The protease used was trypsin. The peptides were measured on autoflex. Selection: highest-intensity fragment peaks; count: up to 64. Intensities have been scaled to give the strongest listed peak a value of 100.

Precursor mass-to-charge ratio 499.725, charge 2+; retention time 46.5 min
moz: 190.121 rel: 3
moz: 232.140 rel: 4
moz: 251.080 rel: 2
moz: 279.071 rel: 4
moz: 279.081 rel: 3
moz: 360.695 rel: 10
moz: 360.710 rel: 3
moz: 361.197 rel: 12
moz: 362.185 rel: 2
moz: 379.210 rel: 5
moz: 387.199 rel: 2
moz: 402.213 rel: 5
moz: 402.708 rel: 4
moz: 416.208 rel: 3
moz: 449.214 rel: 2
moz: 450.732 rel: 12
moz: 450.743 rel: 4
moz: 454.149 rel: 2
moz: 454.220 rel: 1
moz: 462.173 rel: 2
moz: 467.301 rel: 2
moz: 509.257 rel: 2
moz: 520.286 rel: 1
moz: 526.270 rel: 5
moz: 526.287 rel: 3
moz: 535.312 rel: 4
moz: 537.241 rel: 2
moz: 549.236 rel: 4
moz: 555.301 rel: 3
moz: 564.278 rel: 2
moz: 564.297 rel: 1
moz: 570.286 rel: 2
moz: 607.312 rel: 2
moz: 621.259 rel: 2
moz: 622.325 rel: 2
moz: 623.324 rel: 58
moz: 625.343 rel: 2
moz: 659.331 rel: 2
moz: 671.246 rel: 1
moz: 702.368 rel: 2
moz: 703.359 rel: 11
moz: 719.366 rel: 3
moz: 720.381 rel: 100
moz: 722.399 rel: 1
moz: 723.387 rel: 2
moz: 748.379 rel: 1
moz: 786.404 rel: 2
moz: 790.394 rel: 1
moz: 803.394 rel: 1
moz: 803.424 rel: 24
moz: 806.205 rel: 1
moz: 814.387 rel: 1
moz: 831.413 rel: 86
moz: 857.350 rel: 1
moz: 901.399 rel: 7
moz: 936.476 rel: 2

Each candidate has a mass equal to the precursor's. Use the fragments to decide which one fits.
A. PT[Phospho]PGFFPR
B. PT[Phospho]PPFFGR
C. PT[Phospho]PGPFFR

The peptide is PT[Phospho]PPFFGR (B).

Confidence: 0.99
Peak assignments: 232.140 y2; 251.080 a2; 279.071 b2; 360.695 y6++; 361.197 y3-H2O; 362.185 y3-NH3; 379.210 y3; 402.213 y7-H3PO4++; 450.743 precursor-H3PO4++; 509.257 y4-NH3; 526.270 y4; 623.324 y5; 703.359 y6-NH3; 720.381 y6; 803.424 y7-H3PO4; 901.399 y7